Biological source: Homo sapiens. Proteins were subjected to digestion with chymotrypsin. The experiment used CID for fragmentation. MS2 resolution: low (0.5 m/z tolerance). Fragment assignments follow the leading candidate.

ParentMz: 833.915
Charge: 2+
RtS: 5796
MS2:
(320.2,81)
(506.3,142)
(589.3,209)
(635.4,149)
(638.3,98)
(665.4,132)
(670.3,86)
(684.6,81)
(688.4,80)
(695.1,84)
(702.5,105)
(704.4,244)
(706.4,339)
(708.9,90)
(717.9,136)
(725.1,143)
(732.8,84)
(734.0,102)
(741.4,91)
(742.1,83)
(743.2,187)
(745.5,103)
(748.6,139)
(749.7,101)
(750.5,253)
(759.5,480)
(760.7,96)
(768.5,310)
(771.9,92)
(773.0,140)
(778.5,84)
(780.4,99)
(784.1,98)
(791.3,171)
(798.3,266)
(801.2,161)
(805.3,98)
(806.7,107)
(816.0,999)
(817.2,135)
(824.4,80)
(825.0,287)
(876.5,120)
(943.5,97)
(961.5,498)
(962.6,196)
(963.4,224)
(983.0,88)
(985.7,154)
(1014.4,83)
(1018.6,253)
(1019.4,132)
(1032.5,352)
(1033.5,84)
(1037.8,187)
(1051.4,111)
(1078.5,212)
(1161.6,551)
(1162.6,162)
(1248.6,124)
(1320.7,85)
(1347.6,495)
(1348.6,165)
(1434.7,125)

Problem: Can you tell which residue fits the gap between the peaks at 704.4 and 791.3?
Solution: The interval measures 86.9 and matches serine (S), residue mass 87.0.

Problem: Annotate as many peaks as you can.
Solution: b11+ at 1161.6, b9+ at 961.5, b13+ at 1347.6, b15-H2O++ at 759.5, b10+ at 1032.5, y7+ at 706.4, b15++ at 768.5, parent-H2O++ at 825.0, b6+ at 704.4, y10+ at 963.4, y11+ at 1078.5, b5+ at 589.3, b9+ isotope at 962.6, b7+ at 791.3, b13+ isotope at 1348.6, b11+ isotope at 1162.6, y6+ at 635.4, y14++ at 725.1, y5+ at 506.3, b14+ at 1434.7, b12+ at 1248.6, y9+ at 876.5, b9-H2O+ at 943.5, y13+ at 1320.7, b10+ isotope at 1033.5, b10-H2O+ at 1014.4, y3+ at 320.2, y7-H2O+ at 688.4

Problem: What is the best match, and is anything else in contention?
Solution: SMKELDSGLAESVSTL (0.99)

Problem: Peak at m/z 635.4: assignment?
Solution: The signal at m/z 635.4 corresponds to y6+, namely the last 6 residues (ESVSTL), charge 1+.